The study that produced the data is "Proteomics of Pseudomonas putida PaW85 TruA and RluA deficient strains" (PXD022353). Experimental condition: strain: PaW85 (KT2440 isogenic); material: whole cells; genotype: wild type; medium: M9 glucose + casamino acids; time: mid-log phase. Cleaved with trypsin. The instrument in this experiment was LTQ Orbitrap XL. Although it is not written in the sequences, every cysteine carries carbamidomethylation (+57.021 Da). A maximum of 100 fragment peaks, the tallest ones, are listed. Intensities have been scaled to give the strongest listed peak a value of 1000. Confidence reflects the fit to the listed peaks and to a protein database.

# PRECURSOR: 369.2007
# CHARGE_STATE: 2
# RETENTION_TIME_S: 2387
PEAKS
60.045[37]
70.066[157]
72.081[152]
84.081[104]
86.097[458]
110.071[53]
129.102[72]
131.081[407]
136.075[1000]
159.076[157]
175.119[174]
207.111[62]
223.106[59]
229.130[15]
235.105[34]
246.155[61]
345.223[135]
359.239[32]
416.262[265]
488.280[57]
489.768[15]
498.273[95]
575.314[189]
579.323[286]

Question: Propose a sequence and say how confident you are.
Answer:
1. SAYAVAR (secure, 99%)

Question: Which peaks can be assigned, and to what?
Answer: 175.119 [y1 +R], 246.155 [y2 +A], 345.223 [y3 +V], 416.262 [y4 +A], 579.323 [y5 +Y], 159.076 [b2 +SA], 229.130 [y2-NH3], 60.045 [a1], 131.081 [a2], 207.111 [int AY-CO], 235.105 [int AY], 72.081 [Imm-V], 136.075 [Imm-Y]